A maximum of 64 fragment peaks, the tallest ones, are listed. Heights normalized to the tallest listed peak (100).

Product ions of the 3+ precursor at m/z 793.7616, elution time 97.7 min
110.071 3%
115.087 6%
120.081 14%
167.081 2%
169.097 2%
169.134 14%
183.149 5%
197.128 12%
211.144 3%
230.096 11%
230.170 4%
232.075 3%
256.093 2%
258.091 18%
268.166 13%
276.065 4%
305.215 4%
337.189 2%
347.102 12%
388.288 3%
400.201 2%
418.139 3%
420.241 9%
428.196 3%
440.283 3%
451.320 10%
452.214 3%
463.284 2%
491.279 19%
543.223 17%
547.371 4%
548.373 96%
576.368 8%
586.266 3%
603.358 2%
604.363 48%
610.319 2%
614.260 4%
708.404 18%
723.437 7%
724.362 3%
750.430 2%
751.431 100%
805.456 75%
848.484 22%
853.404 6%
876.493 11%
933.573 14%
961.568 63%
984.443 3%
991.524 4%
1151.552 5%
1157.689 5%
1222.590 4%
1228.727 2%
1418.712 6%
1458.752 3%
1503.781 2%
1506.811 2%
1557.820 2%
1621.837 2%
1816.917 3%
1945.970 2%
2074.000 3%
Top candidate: [TMTpro]-DAIFPIPVAC[Carbamidomethyl]DAPC[Carbamidomethyl]PK[TMTpro]
Confidence: firm
Modifications: a TMTpro tag on the N-terminus, carbamidomethylation on C10, carbamidomethylation on C14 and a TMTpro tag on K16; Elemental formula: C95[13C]14H173N21[15N]4O29S2; Error: +0.3 ppm; Share of listed intensity explained: 90%; Bonds covered: 14 of 15; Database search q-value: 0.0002; Measured neutral mass: 2378.263 Da
Fragment assignments:
m/z 120.08: imm F
m/z 169.10: internal-AP
m/z 169.13: internal-PV-CO
m/z 183.15: internal-PI-CO
m/z 197.13: internal-PV
m/z 211.14: internal-PI
m/z 230.10: internal-PC[Carbamidomethyl]-CO
m/z 232.08: internal-AC[Carbamidomethyl]
m/z 258.09: internal-PC[Carbamidomethyl]
m/z 268.17: internal-PVA
m/z 276.07: internal-C[Carbamidomethyl]D
m/z 305.22: tag ion
m/z 347.10: internal-AC[Carbamidomethyl]D
m/z 418.14: internal-AC[Carbamidomethyl]DA
m/z 420.24: b_1
m/z 428.20: internal-PVAC[Carbamidomethyl]
m/z 451.32: y_1
m/z 463.28: a_2
m/z 491.28: b_2
m/z 543.22: internal-PVAC[Carbamidomethyl]D
m/z 548.37: y_2
m/z 576.37: a_3
m/z 604.36: b_3
m/z 614.26: internal-PVAC[Carbamidomethyl]DA
m/z 708.40: y_3
m/z 723.44: a_4
m/z 751.43: b_4
m/z 805.46: y_4
m/z 848.48: b_5
m/z 876.49: y_5
m/z 933.57: a_6
m/z 961.57: b_6
m/z 991.52: y_6
m/z 1151.55: y_7
m/z 1157.69: b_8
m/z 1222.59: y_8
m/z 1228.73: b_9
m/z 1418.71: y_10
m/z 1503.78: b_11

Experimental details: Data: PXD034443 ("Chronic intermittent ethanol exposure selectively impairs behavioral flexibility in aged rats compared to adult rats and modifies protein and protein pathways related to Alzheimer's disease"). Species sampled: Rattus norvegicus. Sample conditions: material: hippocampus; time: young adult (8 weeks old at start); tmt mix: ethanol gavage and water gavage rats; fraction: 7. Digestion: trypsin. Data acquired on Q Exactive HF.